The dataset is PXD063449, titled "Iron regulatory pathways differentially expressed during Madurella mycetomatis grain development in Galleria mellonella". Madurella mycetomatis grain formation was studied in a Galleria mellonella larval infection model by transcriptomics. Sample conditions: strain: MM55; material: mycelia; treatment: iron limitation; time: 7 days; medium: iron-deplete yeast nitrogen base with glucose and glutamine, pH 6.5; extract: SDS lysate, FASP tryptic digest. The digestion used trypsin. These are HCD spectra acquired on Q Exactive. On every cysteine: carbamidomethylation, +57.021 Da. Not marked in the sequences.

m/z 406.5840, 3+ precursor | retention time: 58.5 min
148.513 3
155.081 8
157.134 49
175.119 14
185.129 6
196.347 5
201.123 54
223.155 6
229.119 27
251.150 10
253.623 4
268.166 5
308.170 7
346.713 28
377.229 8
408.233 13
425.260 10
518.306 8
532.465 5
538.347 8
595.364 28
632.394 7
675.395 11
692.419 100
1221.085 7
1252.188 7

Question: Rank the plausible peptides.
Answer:
  AIDLIPGLHLR: almost certain, 99%

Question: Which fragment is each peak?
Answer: 155.081: int(PG); 157.134: a2; 175.119: y1; 185.129: b2; 201.123: int(ID-CO); 223.155: int(LH-CO); 229.119: int(ID); 251.150: int(LH); 268.166: int(IPG); 308.170: int(GLH); 346.713: y6(2+); 408.233: y3-NH3; 425.260: y3; 518.306: int(PGLHL); 538.347: y4; 595.364: y5; 675.395: y6-NH3; 692.419: y6

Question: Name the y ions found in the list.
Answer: y1, y3, y4, y5 and y6.